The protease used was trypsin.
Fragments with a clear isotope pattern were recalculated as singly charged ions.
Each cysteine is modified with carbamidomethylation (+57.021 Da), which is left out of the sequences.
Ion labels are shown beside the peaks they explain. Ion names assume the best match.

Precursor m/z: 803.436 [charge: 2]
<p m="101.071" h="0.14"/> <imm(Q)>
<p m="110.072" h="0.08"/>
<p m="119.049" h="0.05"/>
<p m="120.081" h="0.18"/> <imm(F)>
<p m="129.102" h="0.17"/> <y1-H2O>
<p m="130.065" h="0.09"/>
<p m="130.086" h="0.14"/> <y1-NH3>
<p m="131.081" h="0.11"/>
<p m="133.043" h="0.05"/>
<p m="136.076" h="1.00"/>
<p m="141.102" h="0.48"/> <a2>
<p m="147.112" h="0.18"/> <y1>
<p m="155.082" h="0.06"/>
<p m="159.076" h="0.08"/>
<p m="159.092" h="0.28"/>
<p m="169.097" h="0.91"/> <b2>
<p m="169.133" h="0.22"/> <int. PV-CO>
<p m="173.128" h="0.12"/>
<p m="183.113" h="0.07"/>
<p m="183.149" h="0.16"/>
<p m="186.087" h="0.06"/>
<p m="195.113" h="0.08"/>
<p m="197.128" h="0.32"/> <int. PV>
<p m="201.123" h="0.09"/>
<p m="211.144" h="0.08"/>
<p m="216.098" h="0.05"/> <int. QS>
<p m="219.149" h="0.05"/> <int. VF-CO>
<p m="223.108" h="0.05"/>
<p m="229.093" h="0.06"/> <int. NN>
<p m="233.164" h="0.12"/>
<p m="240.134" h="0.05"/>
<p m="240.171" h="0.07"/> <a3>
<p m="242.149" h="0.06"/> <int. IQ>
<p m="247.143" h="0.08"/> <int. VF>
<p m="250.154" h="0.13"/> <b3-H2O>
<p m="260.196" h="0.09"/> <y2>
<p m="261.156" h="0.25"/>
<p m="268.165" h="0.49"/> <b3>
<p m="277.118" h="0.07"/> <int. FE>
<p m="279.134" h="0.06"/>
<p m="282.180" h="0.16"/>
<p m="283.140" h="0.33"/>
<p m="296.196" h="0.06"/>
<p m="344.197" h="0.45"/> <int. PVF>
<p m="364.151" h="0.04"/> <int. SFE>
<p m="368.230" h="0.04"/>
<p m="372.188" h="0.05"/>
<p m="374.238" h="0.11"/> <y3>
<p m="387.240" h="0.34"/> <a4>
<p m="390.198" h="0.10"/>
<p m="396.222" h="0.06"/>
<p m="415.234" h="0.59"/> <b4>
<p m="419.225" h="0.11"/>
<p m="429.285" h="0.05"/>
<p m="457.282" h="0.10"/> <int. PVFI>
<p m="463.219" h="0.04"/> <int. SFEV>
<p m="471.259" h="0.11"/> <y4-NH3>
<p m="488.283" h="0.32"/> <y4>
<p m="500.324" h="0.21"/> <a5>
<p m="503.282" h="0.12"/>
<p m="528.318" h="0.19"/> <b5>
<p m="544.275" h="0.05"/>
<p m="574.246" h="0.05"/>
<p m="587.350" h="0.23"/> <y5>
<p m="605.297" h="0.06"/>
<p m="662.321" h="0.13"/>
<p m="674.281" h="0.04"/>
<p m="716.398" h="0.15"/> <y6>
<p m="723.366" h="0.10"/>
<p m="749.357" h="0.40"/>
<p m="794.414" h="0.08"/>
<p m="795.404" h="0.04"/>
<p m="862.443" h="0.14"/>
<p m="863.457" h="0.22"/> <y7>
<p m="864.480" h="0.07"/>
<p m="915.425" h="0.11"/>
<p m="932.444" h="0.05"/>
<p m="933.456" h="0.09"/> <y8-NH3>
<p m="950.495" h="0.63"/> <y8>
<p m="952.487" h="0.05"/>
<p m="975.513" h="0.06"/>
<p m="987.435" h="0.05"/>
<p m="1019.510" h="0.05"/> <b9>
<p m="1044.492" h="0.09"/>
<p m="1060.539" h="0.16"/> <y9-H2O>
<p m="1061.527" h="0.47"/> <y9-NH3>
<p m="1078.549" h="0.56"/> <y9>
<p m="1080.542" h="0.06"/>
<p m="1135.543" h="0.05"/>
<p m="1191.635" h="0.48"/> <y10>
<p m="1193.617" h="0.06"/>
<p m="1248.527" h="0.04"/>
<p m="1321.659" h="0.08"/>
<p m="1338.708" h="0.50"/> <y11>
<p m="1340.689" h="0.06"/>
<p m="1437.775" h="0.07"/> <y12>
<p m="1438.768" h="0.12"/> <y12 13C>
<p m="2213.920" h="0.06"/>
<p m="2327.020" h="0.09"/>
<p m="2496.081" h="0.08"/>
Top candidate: APVFIQSFEVNNLK, probability 0.99
Modified residues: none; Theoretical neutral mass: 1604.8562 Da; Intensity explained: 62%; Backbone bonds with an ion: 12 of 13; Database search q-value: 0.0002; Observed mass: 1604.857 Da; Residues whose order the peaks leave open: A1-P2